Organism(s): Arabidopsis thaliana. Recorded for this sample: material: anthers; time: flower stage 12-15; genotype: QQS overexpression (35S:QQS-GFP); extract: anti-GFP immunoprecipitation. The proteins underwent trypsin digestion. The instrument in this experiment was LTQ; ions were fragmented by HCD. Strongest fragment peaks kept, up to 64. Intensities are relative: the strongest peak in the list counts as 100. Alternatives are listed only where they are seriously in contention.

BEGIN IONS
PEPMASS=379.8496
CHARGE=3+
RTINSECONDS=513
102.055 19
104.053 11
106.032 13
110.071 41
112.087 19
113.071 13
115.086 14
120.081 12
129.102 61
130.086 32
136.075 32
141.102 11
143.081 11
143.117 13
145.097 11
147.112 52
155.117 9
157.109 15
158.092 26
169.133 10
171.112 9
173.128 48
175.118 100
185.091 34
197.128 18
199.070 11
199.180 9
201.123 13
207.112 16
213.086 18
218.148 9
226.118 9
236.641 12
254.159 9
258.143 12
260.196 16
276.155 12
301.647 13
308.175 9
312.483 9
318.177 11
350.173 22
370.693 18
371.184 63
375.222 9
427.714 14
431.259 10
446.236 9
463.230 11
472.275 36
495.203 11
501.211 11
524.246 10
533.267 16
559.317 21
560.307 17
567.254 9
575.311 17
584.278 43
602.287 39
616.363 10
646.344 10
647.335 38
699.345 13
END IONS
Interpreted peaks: 102.055 [imm E], 104.053 [imm M], 110.071 [imm H], 129.102 [y1-H2O], 130.086 [y1-NH3], 147.112 [y1], 185.091 [a2], 213.086 [b2], 226.118 [internal PAG], 236.641 [y4++], 258.143 [y2-H2O], 276.155 [y2], 375.222 [y3], 427.714 [y8++], 463.230 [y9++], 472.275 [y4]
Putative peptide: DPAGMGHPVEK, probability 0.99
Modified residues: none
Precursor mass error: -1.3 ppm
Matched intensity: 30%
Order taken from the database: D1-P2, G4-H7